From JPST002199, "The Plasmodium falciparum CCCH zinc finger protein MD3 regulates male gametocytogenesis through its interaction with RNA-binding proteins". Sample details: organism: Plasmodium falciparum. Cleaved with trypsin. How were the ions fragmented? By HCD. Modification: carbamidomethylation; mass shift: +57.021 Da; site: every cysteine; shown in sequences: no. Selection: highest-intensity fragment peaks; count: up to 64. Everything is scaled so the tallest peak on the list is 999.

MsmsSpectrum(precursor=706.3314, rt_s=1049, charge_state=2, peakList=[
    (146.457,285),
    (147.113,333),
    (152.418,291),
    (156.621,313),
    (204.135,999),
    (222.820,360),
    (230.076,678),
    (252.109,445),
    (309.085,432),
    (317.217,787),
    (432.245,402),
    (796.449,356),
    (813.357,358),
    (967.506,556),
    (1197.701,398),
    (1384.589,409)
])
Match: NDNTGNNHLDIGK (99%)
Mods: none
Elemental formula: C56H90N20O23
Mass error: -0.4 ppm
Share of listed intensity explained: 57%
Cleavages seen: 6 of 12
Fragment annotation:
- y1, 147.11
- y2, 204.14
- b2, 230.08
- internal NH, 252.11
- y3, 317.22
- y4, 432.25
- y9, 967.51